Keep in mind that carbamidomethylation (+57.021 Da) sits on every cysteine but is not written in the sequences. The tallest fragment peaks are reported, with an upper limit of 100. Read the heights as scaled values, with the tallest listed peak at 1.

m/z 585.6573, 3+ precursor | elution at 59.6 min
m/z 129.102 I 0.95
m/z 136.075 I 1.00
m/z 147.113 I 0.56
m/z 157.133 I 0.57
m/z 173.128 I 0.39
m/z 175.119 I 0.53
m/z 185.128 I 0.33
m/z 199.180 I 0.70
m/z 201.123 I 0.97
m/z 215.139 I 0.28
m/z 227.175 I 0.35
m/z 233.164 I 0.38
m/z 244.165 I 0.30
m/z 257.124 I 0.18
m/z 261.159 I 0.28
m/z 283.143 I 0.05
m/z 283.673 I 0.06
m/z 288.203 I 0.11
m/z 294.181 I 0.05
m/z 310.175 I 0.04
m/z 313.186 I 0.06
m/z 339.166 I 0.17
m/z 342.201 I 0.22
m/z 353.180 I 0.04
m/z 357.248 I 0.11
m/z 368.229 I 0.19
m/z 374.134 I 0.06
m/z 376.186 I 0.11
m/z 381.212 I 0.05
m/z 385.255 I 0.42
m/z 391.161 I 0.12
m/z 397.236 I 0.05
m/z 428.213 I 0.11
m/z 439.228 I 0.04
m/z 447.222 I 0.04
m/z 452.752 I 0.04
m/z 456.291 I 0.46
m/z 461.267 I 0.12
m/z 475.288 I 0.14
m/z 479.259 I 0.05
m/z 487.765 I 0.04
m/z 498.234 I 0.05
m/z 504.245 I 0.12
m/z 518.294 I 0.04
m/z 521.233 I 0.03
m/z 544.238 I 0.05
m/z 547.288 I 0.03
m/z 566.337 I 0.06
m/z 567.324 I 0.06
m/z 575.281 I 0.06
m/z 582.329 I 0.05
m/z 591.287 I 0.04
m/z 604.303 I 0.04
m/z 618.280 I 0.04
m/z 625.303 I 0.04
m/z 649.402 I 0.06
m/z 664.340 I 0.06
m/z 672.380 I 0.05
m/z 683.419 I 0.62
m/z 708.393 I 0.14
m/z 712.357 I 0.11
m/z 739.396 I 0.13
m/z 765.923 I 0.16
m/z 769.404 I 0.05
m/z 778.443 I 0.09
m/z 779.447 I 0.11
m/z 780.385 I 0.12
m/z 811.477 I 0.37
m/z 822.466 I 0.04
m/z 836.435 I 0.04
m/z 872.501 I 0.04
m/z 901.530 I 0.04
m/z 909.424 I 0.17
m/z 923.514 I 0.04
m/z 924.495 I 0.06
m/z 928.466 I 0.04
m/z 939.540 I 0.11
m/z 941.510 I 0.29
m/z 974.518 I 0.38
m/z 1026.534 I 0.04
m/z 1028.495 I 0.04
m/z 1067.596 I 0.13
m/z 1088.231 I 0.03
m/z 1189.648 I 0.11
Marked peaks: 175.12 = y1+ +R, 288.20 = y2+ +L, 385.26 = y3+ +P, 456.29 = y4+ +A, 683.42 = y6+ +VQ, 811.48 = y7+ +Q, 939.54 = y8+ +Q, 1067.60 = y10+ +GA, 185.13 = b2+ +AL, 313.19 = b3+ +Q, 428.21 = b4+ +D, 575.28 = b5+ +F, 368.23 = y3-NH3+, 567.32 = y5-NH3+, 582.33 = y11-NH3++, 157.13 = a2+, 547.29 = a5+, 257.12 = int(GAQ), 376.19 = int(DFL), 391.16 = int(QDF), 504.25 = int(LQDF)
Best hit: ALQDFLGAQQVQAPLR
How sure: 99%
PTMs: none; Chemical formula: C78H127N23O23; Precursor mass error: +1.5 ppm; Intensity explained: 31%; Bond coverage: 12 of 15; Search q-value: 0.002; Source protein: Protein-arginine deiminase type-4 (PADI4, E1BCN3); Neutral mass: 1753.950 Da

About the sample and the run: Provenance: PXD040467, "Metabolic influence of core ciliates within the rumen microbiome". Origin (species): Bos taurus. Sample details: material: rumen fluid; extract: SDS lysate, in-gel tryptic digest. Enzyme used for proteolysis: trypsin. The measurements were made on Q Exactive HF.